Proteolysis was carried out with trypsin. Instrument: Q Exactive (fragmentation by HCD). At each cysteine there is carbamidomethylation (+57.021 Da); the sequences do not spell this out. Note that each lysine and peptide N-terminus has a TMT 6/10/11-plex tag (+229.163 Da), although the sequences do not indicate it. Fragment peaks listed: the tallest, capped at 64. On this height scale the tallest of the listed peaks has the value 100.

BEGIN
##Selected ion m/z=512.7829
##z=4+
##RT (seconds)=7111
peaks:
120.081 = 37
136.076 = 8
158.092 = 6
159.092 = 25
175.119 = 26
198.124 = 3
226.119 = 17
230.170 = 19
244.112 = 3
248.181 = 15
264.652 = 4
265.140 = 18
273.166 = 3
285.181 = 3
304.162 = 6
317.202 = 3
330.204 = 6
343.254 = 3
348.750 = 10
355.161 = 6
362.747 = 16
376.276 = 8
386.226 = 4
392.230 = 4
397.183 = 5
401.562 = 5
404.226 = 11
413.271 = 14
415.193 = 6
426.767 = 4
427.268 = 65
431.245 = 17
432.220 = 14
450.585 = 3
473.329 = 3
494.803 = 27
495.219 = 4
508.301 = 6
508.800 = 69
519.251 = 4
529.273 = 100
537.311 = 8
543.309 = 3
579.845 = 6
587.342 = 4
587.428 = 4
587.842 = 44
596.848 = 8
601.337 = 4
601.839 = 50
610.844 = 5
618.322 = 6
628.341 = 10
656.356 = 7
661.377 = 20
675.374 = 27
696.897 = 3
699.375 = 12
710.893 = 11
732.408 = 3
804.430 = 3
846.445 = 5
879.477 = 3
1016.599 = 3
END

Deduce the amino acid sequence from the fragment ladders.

The precursor m/z of 512.7829 at charge 4+ translates to a neutral mass of 2047.102 Da.

For the y series, read from the C-terminus and start from water plus a proton (19.018):
y1 175.119: +156.101 = R
y2 304.162: +129.043 = E
y3 432.220: +128.058 = Q
y4 529.273: +97.053 = P
y5 628.341: +99.068 = V
y6 699.375: +71.034 = A
y7 846.445: +147.070 = F
Step from the last y ion to MH+: 1201.66 = an open gap

b series, N-terminal end first, starting from the mass of a proton (1.007):
b1 587.428: +586.421 = K(+229.16) with the terminal +229.16
b? 1016.599: +429.171 = an open gap

Across the two ladders, b 1016.599 to the complement of y 846.445: 186.07 = W

These singly charged ions give only part of the sequence: K[429.171]WFAVPQER.

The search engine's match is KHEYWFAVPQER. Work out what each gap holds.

Gap 429.171 -> HEY (429.165)
The whole peptide comes to 2047.105 Da, against 2047.102 measured.

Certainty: 99%
Assignments: immonium F 120.08; immonium Y 136.08; y1-NH3 158.09; immonium W 159.09; y1 175.12; int. PQ-CO 198.12; int. PQ 226.12; tag ion 230.17; y4^2 265.14; b3^3 285.18; y2 304.16; int. PQE 355.16; b2^2 362.75; b5^3 401.56; y3-NH3 415.19; b3^2 427.27; y3 432.22; b6^3 450.59; b4^2 508.80; y4 529.27; b1 587.43; b5^2 601.84; y5 628.34; b6^2 675.37; y6 699.38; b7^2 710.89; y7 846.45; b4 1016.60